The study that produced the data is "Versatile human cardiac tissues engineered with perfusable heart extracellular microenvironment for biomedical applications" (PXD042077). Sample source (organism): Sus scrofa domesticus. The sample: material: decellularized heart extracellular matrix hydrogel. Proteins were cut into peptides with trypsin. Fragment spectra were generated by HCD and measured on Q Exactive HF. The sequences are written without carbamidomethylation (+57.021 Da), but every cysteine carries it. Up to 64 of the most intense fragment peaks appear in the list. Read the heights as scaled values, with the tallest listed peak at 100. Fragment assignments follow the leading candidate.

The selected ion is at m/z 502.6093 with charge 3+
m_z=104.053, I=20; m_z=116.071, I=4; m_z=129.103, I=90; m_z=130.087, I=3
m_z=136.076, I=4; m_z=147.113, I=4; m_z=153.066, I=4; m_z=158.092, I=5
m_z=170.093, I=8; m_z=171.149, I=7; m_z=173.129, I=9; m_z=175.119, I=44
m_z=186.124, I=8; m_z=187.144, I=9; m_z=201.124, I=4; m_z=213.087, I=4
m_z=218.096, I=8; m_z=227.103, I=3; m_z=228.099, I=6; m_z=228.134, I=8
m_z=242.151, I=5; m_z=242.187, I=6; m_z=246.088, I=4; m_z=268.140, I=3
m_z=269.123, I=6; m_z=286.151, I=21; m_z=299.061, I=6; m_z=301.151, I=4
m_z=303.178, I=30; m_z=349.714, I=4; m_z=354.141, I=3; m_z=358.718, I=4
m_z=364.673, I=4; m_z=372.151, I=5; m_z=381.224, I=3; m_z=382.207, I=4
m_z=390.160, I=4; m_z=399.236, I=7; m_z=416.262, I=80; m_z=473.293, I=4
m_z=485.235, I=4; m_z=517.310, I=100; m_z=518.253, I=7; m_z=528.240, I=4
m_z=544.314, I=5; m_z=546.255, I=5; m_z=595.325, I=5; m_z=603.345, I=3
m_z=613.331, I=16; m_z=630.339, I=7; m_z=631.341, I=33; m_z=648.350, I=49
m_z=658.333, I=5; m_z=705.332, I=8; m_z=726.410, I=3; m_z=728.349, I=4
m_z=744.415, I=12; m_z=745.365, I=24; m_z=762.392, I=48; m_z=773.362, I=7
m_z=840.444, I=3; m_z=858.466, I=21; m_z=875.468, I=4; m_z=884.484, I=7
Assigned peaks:
m/z 175.119: y1 +R
m/z 303.178: y2 +Q
m/z 416.262: y3 +L
m/z 517.310: y4 +T
m/z 648.350: y5 +M
m/z 762.392: y6 +N
m/z 242.187: b2 +IK
m/z 544.314: b6
m/z 631.341: b7 +S
m/z 858.466: b9 +LN
m/z 158.092: y1-NH3
m/z 286.151: y2-NH3
m/z 399.236: y3-NH3
m/z 630.339: y5-H2O
m/z 745.365: y6-NH3
m/z 613.331: b7-H2O
m/z 726.410: b8-H2O
m/z 603.345: a7
m/z 173.129: internal SL-CO
m/z 186.124: internal KG
m/z 201.124: internal SL
m/z 228.134: internal LN
m/z 242.151: internal LQ
m/z 104.053: imm M
Rank 1: IKGSTGSLNMTLQR
Certainty: very likely, 95%
Not ruled out: KIGSTGSLNMTLQR (long shot, 5%)
The peaks leave doubt about the order of one residue pair.
Modified residues: none | Bonds covered: 9 of 13 | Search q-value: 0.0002 | Source protein: PDZ and LIM domain 5 (PDLIM5, A0A287A3D2) | Observed mass: 1504.806 Da